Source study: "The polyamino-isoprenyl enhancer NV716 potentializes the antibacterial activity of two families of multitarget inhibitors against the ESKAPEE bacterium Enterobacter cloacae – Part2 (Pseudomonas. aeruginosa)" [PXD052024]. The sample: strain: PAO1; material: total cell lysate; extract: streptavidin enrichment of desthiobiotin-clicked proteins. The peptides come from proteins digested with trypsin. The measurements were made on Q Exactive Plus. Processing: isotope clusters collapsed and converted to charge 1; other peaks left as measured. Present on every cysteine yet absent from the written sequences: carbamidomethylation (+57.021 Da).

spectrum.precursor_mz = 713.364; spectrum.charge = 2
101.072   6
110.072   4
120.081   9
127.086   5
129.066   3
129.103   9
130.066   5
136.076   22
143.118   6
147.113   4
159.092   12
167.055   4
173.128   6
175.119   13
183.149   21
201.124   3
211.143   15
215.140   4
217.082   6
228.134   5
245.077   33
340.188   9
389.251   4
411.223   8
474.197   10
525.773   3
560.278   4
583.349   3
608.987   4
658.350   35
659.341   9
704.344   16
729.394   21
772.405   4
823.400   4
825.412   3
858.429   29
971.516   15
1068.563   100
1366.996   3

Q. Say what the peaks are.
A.
- 1068.563: y10
- 658.350: y6
- 245.077: b2
- 858.429: y8
- 183.149: internal-IP-CO
- 729.394: y7
- 211.143: internal-IP
- 971.516: y9
- 175.119: y1
- 340.188: internal-EIP
- 411.223: internal-PLEA
- 217.082: a2
- 215.140: internal-TL
- 389.251: y3

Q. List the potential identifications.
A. DEIPLEAPGDTLR (0.99)

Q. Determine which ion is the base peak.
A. m/z 1068.563 corresponds to y10, i.e. the last 10 residues (PLEAPGDTLR), charge 1+.